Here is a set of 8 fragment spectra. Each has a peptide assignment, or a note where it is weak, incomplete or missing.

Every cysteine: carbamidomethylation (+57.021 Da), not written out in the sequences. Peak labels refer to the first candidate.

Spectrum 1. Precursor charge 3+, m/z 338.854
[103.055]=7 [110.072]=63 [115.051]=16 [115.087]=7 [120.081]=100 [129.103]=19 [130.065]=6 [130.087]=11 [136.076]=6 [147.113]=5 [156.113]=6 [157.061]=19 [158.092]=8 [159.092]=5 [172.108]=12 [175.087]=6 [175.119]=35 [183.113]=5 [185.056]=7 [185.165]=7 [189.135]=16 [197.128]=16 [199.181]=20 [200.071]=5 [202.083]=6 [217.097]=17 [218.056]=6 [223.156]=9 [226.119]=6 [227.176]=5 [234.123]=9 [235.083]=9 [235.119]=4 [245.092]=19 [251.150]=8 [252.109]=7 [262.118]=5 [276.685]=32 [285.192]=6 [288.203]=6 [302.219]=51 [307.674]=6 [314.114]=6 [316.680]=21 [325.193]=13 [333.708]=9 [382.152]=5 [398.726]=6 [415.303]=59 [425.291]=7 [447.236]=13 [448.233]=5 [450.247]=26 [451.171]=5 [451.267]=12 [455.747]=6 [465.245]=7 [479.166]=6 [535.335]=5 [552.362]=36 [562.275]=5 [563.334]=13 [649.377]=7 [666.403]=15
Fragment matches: 189.135 (y1 +R[Methyl]) | 302.219 (y2 +L) | 415.303 (y3 +I) | 552.362 (y4 +H) | 276.685 (y4++) | 666.403 (y5 +N) | 333.708 (y5++) | 202.083 (b2 +SN) | 172.108 (y1-NH3) | 285.192 (y2-NH3) | 535.335 (y4-NH3) | 649.377 (y5-NH3) | 325.193 (y5-NH3++) | 398.726 (y6-NH3++) | 455.747 (y7-NH3++) | 185.056 (b2-NH3) | 199.181 (IL-CO internal) | 223.156 (HI-CO internal) | 227.176 (IL internal) | 234.123 (NF-CO internal) | 251.150 (HI internal) | 252.109 (NH internal) | 262.118 (NF internal) | 110.072 (immonium H) | 120.081 (immonium F)
Sequence: SNFNHILR[Methyl]
Posterior probability: 0.85
Other possibilities: none
Explained intensity: 57%; Protein: 40S ribosomal protein S18 (NCU00475, Q7RXX0); Order taken from the database: S1-N2

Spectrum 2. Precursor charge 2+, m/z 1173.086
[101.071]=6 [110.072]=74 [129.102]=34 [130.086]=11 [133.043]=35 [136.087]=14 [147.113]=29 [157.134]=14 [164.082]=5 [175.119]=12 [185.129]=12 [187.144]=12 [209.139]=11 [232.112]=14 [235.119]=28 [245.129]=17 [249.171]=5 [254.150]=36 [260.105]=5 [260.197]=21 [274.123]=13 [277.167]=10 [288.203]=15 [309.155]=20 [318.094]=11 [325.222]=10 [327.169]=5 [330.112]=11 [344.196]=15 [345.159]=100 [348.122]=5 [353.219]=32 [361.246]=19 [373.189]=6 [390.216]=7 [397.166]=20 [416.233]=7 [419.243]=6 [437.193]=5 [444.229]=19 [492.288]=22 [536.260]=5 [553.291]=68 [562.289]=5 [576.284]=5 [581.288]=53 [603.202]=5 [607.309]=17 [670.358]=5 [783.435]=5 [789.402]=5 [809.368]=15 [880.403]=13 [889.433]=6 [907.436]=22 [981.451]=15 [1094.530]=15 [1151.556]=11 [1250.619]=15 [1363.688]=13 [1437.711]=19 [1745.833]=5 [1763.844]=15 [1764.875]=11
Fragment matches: 147.113 (y1 +K) | 260.197 (y2 +I) | 361.246 (y3 +T) | 492.288 (y4 +M) | 607.309 (y5 +D) | 809.368 (y7 +SD) | 880.403 (y8 +A) | 981.451 (y9 +T) | 1094.530 (y10 +L) | 1437.711 (y13 +PFV) | 185.129 (b2 +AI) | 345.159 (b3 +C) | 444.229 (b4 +V) | 581.288 (b5 +H) | 907.436 (b8 +PTQ) | 1151.556 (b10 +PF) | 576.284 (b10++) | 1250.619 (b11 +V) | 129.102 (y1-H2O) | 130.086 (y1-NH3) | 889.433 (b8-H2O) | 157.134 (a2) | 416.233 (a4) | 553.291 (a5) | 232.112 (CV-CO internal) | 235.119 (HP internal) | 245.129 (PF internal) | 260.105 (CV internal) | 274.123 (IC internal) | 318.094 (SDD internal) | 330.112 (DMT-H2O internal) | 344.196 (PFV internal) | 348.122 (DMT internal) | 373.189 (ICV internal) | 397.166 (CVH internal) | 670.358 (PTQPFV internal) | 101.071 (immonium Q) | 110.072 (immonium H) | 133.043 (immonium C(cam))
Sequence: AICVHPTQPFVLTASDDMTIK isolated at M+1
Posterior probability: 0.99
Other possibilities: none
Explained intensity: 75%; Protein: Coatomer subunit beta' (NCU07319, Q7SA43); Order taken from the database: A1-I2, P6-Q8, P9-F10, S15-D16

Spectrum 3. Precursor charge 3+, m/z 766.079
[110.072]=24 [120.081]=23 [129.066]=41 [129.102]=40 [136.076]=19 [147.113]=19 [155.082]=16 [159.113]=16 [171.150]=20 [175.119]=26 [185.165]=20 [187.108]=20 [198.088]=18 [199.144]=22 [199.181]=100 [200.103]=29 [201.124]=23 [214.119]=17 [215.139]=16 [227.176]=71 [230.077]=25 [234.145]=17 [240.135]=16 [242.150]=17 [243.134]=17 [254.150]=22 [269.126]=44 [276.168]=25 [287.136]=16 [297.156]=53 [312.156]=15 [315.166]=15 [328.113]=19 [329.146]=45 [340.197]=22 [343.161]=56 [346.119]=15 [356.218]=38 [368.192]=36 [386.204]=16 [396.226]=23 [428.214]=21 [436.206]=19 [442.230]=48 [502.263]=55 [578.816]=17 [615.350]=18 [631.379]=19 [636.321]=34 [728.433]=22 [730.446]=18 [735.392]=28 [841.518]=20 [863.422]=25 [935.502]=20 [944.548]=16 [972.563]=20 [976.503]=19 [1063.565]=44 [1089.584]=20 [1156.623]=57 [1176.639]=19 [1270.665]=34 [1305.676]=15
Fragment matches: 147.113 (y1 +K) | 631.379 (y5) | 730.446 (y6 +V) | 944.548 (y8 +DV) | 1156.623 (y10 +PD) | 578.816 (y10++) | 1270.665 (y11 +N) | 129.066 (b2 +AG) | 200.103 (b3 +A) | 287.136 (b4 +S) | 386.204 (b5 +V) | 129.102 (y1-H2O) | 269.126 (b4-H2O) | 368.192 (b5-H2O) | 315.166 (GASV internal) | 328.113 (PDD internal) | 329.146 (VND internal) | 343.161 (NDL internal) | 428.214 (VVND internal) | 442.230 (VNDL internal)
Sequence: AGASVVVNDLVNPDDVVNEIKK isolated at M+1
Posterior probability: 0.85
Other possibilities: none
Explained intensity: 35%; Protein: Peroxisomal hydratase-dehydrogenase-epimerase (fox-2, Q01373); Order taken from the database: A1-G2, V6-V11, P13-D14, D15-V16, N18-K21

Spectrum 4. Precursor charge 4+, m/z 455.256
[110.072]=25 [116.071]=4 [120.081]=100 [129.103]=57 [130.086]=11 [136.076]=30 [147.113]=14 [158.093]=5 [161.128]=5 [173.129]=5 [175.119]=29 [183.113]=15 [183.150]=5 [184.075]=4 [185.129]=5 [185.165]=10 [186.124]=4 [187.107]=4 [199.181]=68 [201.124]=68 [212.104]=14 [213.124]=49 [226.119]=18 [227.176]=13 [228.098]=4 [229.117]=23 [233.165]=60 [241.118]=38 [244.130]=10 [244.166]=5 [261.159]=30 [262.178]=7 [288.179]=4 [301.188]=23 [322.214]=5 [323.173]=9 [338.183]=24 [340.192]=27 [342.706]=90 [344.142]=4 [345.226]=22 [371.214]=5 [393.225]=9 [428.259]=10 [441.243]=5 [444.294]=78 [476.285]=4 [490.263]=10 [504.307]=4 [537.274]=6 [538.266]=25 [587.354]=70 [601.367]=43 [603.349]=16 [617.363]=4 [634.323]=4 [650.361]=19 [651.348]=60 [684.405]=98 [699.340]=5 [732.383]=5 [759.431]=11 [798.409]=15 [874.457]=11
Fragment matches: 147.113 (y1 +K) | 504.307 (y4 +NK[Methyl]T) | 601.367 (y5 +P) | 301.188 (y5++) | 201.124 (y5+++) | 759.431 (y7 +GT) | 874.457 (y8 +D) | 490.263 (b4) | 603.349 (b5 +L) | 129.103 (y1-H2O) | 130.086 (y1-NH3) | 116.071 (y2-NH3++) | 684.405 (y6-H2O) | 342.706 (y6-H2O++) | 371.214 (y7-H2O++) | 187.107 (a2) | 344.142 (DLD internal) | 120.081 (immonium F)
Sequence: VDKFLIDLDGTPNK[Methyl]TK
Posterior probability: 0.35
Other possibilities: none

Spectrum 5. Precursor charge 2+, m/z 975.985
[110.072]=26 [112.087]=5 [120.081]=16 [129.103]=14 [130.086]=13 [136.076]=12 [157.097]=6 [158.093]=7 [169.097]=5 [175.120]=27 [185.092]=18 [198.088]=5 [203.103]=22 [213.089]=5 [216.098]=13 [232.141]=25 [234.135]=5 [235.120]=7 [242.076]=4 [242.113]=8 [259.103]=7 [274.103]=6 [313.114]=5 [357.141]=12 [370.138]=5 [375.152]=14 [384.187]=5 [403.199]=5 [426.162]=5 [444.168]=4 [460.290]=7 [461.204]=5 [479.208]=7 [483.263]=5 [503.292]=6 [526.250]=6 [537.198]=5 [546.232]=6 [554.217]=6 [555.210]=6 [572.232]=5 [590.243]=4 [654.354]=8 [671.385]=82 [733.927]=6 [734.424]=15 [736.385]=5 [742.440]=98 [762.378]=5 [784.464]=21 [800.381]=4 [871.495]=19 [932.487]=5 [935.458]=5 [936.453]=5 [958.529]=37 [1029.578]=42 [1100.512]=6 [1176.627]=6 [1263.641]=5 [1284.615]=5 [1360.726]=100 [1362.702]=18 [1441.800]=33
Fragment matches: 175.120 (y1 +R) | 503.292 (y4 +SQL) | 671.385 (y6 +PA) | 784.464 (y7 +L) | 871.495 (y8 +S) | 958.529 (y9 +S) | 1029.578 (y10 +A) | 1176.627 (y11 +F) | 1360.726 (y13 +PS) | 203.103 (b2 +TT) | 375.152 (b4 +GD) | 590.243 (b6 +SQ) | 158.093 (y1-NH3) | 654.354 (y6-NH3) | 736.385 (y14-NH3++) | 185.092 (b2-H2O) | 242.113 (b3-H2O) | 357.141 (b4-H2O) | 444.168 (b5-H2O) | 572.232 (b6-H2O) | 169.097 (PA internal) | 198.088 (SQ-H2O internal) | 216.098 (SQ internal) | 274.103 (TGD internal) | 384.187 (PASQ internal) | 403.199 (PSFA internal) | 112.087 (immonium R-NH3) | 120.081 (immonium F)
Sequence: TTGDSQPSFASSLPASQLR isolated at M+1
Posterior probability: 0.99
Other possibilities: none
Explained intensity: 56%; Protein: DNA replication licensing factor MCM3 (NCU08009, Q7SAN2); Order taken from the database: G3-D4, S5-Q6, P7-S8, P14-A15, S16-L18

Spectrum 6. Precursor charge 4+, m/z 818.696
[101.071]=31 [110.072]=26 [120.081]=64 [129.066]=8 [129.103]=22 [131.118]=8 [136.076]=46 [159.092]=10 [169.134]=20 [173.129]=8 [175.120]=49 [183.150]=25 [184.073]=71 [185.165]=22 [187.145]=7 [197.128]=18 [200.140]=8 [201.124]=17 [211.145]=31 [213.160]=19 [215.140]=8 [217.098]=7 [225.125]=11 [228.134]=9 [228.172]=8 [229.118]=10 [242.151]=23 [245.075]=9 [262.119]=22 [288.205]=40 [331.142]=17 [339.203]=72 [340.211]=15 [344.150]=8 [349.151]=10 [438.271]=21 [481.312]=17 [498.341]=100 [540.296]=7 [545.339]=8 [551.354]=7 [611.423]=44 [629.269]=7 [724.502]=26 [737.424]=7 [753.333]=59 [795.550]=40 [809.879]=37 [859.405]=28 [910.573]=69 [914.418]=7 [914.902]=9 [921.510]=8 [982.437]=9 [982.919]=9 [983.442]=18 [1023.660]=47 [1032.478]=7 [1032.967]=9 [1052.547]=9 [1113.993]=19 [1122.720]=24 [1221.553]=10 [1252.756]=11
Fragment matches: 175.120 (y1 +R) | 288.205 (y2 +I) | 498.341 (y4 +PL) | 611.423 (y5 +L) | 724.502 (y6 +L) | 795.550 (y7 +A) | 910.573 (y8 +D) | 1023.660 (y9 +I) | 1122.720 (y10 +V) | 262.119 (b2 +FN) | 349.151 (b3 +S) | 481.312 (y4-NH3) | 331.142 (b3-H2O) | 173.129 (SI-CO internal) | 183.150 (PL-CO internal) | 185.165 (VI-CO internal) | 187.145 (LT-CO internal) | 197.128 (LT-H2O internal) | 200.140 (QV-CO internal) | 201.124 (SI internal) | 211.145 (PL internal) | 213.160 (VI internal) | 215.140 (LT internal) | 228.134 (QV internal) | 229.118 (ID internal) | 242.151 (QL internal) | 339.203 (PLQ internal) | 438.271 (PLQV internal) | 551.354 (PLQVI internal) | 101.071 (immonium Q) | 110.072 (immonium H) | 120.081 (immonium F) | 136.076 (immonium Y)
Sequence: FNSIADYHAAYASGQLTPLQVIDALLPLIR isolated at M+1
Posterior probability: 0.85
Other possibilities: none
Explained intensity: 67%; Protein: N-acylethanolamine amidohydrolase (NCU00905, Q7SCV1); Order taken from the database: F1-N2, I4-Q20, P27-L28

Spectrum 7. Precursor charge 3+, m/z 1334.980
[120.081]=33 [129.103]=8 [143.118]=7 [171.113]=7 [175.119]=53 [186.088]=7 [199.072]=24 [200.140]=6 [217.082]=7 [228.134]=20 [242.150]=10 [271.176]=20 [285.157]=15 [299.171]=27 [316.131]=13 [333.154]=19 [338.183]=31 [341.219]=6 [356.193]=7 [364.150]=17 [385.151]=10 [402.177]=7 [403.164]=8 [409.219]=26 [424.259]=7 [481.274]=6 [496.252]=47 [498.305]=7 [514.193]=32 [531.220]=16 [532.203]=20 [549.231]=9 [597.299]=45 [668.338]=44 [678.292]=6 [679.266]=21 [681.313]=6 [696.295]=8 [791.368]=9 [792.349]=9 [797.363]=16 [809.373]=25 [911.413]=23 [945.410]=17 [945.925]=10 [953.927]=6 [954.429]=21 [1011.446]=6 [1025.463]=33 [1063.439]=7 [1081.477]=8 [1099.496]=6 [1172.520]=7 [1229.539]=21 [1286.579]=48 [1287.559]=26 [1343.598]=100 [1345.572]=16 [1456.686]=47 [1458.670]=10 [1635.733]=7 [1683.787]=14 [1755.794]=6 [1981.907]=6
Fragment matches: 175.119 (y1 +R) | 338.183 (y2 +Y) | 409.219 (y3 +A) | 496.252 (y4 +S) | 597.299 (y5 +T) | 668.338 (y6 +A) | 797.363 (y7 +E) | 911.413 (y8 +N) | 1025.463 (y9 +N) | 1172.520 (y10 +F) | 1229.539 (y11 +G) | 1286.579 (y12 +G) | 1343.598 (y13 +G) | 1456.686 (y14 +L) | 1683.787 (y17 +GGI) | 186.088 (b2 +QG) | 333.154 (b3 +F) | 549.231 (b5 +SE) | 696.295 (b6 +F) | 809.373 (b7 +L) | 1081.477 (b10 +SGQ) | 316.131 (b3-NH3) | 402.177 (b4-H2O) | 403.164 (b4-NH3) | 531.220 (b5-H2O) | 532.203 (b5-NH3) | 678.292 (b6-H2O) | 679.266 (b6-NH3) | 791.368 (b7-H2O) | 792.349 (b7-NH3) | 143.118 (LG-CO internal) | 171.113 (LG internal) | 199.072 (SE-H2O internal) | 200.140 (NL-CO internal) | 217.082 (SE internal) | 228.134 (NL internal) | 242.150 (LGA internal) | 285.157 (GNL internal) | 299.171 (GAVA internal) | 341.219 (NLL internal) | 364.150 (FSE internal) | 120.081 (immonium F)
Sequence: QGFSEFLSGQANNNQGNLLGAVAGGILGGGFNNEATSAYR isolated at M+2
Posterior probability: 0.30
Other possibilities: QGFSEFLSGQAN[Deamidated]NNQGNLLGAVAGGILGGGFNNEATSAYR isolated at M+1 [0.20]; QGFSEFLSGQANN[Deamidated]NQGNLLGAVAGGILGGGFNNEATSAYR isolated at M+1 [0.15]; QGFSEFLSGQANNN[Deamidated]QGNLLGAVAGGILGGGFNNEATSAYR isolated at M+1 [0.15]

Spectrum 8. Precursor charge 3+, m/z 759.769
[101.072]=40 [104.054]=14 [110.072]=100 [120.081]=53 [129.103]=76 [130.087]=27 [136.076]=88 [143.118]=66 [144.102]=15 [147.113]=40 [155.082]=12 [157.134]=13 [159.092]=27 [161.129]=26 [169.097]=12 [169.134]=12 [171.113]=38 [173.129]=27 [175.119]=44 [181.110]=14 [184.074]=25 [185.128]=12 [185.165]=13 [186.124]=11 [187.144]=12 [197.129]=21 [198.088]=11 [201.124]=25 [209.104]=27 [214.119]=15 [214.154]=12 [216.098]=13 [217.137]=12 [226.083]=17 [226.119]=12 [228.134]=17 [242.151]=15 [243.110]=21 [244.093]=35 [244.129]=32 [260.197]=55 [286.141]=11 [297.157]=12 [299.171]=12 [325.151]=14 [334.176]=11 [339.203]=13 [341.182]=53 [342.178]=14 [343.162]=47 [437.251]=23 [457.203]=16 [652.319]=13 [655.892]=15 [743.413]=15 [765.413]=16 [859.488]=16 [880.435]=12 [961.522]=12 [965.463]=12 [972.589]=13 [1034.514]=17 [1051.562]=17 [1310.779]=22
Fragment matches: 147.113 (y1 +K) | 181.110 (y3++ +DV) | 859.488 (y7) | 972.589 (y8 +I) | 1310.779 (y12) | 655.892 (y12++) | 171.113 (b2 +AV) | 299.171 (b3 +Q) | 129.103 (y1-H2O) | 130.087 (y1-NH3) | 143.118 (a2) | 101.072 (immonium Q)
Sequence: AVQNVNEVIGPALIKE[Methyl]NIDVK
Posterior probability: 0.15
Other possibilities: AVQNVNEVIGPALIKENIDVK[Methyl] [0.05]; AVQNVNEVIGPALIKENID[Methyl]VK [0.05]

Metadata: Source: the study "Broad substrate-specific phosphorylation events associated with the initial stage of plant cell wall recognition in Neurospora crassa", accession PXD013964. The material is from Neurospora crassa. Conditions of this sample: strain: FGSC 2489; genotype: wild type; medium: Vogel's salts, pre-grown on 2% sucrose; treatment: D-galacturonic acid + L-rhamnose; dose: 1 mM each; time: 2 minute. The protein sample was treated with trypsin for digestion. MS/MS acquired on Q Exactive.